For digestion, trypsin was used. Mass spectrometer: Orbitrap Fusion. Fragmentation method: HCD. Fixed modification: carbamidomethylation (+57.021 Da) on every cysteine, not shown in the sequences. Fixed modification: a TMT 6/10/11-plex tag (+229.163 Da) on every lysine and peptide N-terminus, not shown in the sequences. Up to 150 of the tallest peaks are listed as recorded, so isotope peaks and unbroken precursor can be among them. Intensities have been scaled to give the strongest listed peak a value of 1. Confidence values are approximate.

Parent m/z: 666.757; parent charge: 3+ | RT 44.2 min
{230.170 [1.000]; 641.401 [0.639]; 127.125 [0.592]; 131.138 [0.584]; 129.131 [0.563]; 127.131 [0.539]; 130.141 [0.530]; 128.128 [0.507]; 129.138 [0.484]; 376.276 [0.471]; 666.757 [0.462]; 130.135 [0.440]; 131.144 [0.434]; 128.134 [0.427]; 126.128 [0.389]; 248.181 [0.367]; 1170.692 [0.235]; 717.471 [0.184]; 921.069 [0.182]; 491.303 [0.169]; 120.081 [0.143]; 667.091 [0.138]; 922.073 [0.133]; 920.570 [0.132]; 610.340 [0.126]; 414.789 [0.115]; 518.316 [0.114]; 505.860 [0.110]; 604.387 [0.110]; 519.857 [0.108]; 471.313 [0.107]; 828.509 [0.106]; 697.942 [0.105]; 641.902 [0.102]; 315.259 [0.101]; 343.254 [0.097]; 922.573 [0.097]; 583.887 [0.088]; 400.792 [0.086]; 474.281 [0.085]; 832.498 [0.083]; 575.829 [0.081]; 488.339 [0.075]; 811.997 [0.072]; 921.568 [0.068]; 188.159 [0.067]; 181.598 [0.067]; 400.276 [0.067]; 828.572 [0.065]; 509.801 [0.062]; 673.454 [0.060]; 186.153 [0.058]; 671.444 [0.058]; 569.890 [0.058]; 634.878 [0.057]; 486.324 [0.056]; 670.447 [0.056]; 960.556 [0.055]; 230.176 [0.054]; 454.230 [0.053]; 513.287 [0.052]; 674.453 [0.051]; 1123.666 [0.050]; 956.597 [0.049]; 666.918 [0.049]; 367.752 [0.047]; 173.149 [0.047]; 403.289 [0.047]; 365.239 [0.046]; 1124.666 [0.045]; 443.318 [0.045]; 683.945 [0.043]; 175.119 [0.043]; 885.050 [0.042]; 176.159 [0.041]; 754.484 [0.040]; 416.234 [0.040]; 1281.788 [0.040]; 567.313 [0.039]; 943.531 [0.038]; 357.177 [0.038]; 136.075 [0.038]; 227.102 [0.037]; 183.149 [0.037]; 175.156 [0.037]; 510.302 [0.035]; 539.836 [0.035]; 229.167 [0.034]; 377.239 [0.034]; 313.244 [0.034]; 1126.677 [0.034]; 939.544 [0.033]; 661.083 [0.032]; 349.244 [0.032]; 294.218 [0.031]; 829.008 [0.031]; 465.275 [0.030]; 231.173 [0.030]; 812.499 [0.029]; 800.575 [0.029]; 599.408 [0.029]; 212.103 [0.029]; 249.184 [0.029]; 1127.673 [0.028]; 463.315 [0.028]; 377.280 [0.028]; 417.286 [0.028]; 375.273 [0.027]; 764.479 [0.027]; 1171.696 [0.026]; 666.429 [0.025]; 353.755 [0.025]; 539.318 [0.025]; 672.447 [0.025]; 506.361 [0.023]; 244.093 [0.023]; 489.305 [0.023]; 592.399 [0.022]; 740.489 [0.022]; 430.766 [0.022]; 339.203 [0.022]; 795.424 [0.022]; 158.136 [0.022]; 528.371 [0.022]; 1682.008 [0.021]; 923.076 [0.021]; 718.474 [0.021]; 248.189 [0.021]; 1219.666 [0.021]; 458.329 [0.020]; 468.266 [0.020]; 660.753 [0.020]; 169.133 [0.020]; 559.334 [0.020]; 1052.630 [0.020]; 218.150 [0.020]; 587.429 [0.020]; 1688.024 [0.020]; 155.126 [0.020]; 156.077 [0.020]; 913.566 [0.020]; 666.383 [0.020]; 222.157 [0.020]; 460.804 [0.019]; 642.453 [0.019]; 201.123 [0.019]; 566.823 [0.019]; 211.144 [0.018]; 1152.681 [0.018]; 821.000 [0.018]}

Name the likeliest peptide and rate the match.
LGAKPLQDLIDK
Chance of being right: 99%

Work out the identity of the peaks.
tag reporter 126.13, tag reporter 127.13, tag reporter 127.13, tag reporter 128.13, tag reporter 128.13, tag reporter 129.13, tag reporter 129.14, tag reporter 130.14, tag reporter 130.14, tag reporter 131.14, tag reporter 131.14, internal PL-CO 183.15, internal PL 211.14, whole tag 230.17, whole tag isotope 231.17, internal QD 244.09, a1 315.26, internal PLQ 339.20, b1 343.25, internal LQD 357.18, y1 376.28, y1 isotope 377.28, b2 400.28, b4 2+ 414.79, a3 443.32, internal PLQD 454.23, b5 2+ 463.32, b3 471.31, y2-NH3 474.28, internal GAK 486.32, y2 491.30, b6 2+ 519.86, internal PLQDL 567.31, b7 2+ 583.89, y3 604.39, b8 2+ 641.40, b8 2+ isotope 641.90, p-H2O 3+ 660.75, p-NH3 3+ 661.08, p 3+ 666.76, p 3+ isotope 667.09, b9 2+ 697.94, y4 717.47, y4 isotope 718.47, b10 2+ 754.48, y9 2+ 764.48, a4 800.58, b11 2+ 812.00, b11 2+ isotope 812.50, y11 2+ 828.51, b4 828.57, y11 2+ isotope 829.01, y5 832.50, y6-NH3 943.53, y6 960.56, y8-H2O 1152.68, y8 1170.69, y8 isotope 1171.70, b8 1281.79